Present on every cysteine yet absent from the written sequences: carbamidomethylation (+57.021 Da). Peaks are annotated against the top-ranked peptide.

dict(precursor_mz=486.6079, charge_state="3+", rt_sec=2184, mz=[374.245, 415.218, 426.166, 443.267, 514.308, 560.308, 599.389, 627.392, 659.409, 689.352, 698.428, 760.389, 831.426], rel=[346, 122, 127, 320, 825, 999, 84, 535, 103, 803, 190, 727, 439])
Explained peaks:
374.25 → y4
560.31 → y6 +GE
689.35 → y7 +E
760.39 → y8 +A
831.43 → y9 +A
443.27 → b4
514.31 → b5 +A
627.39 → b6 +L
698.43 → b7 +A
Assignment: PVVFALAAEGEAGVK (prob. 0.99)
PTMs: none
Elemental formula: C67H108N16O20
Precursor mass error: +6.4 ppm
Share of listed intensity explained: 92%
Bonds covered: 7 of 14
Observed mass: 1456.802 Da

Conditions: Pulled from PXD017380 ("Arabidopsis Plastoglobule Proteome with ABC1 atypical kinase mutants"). Source organism: Arabidopsis thaliana. Experimental condition: strain: Col-0; time: 2.5 weeks growth; medium: soil, 16 hour photoperiod. The digesting enzyme was trypsin. Run on Q Exactive.